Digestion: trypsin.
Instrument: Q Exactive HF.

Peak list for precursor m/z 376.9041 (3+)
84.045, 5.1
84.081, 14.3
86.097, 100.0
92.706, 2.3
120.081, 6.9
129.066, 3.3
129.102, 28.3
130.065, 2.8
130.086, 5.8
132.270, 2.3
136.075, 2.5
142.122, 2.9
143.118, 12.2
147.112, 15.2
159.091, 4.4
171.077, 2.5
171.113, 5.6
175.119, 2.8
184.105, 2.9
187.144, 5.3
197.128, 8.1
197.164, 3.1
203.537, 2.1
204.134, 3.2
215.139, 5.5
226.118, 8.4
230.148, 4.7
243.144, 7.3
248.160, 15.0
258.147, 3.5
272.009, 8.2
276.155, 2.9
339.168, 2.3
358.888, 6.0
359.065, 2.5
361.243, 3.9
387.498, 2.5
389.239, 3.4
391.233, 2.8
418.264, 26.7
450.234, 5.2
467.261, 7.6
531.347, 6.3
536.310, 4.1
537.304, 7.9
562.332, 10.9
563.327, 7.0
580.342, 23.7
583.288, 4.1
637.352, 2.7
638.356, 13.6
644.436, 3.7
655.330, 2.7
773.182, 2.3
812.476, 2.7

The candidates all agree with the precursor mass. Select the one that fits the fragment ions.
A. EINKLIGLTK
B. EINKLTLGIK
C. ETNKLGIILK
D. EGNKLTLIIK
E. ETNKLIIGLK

Selected: A, EINKLIGLTK. Matching the b and y ions to the spectrum gives 7 for A, 5 for B, 2 for C, 2 for D and 2 for E.

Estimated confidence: firm, 99%
Interpreted peaks:
  147.112 y1
  248.160 y2
  361.243 y3
  418.264 y4
  531.347 y5
  644.436 y6
  243.144 b4++
  129.102 y1-H2O
  130.086 y1-NH3
  230.148 y2-H2O
  339.168 b3-H2O
  467.261 b4-H2O
  580.342 b5-H2O
  215.139 a2
  143.118 IG-CO internal
  171.113 IG internal
  84.045 immonium E-H2O
  84.081 immonium K-NH3
  86.097 immonium L/I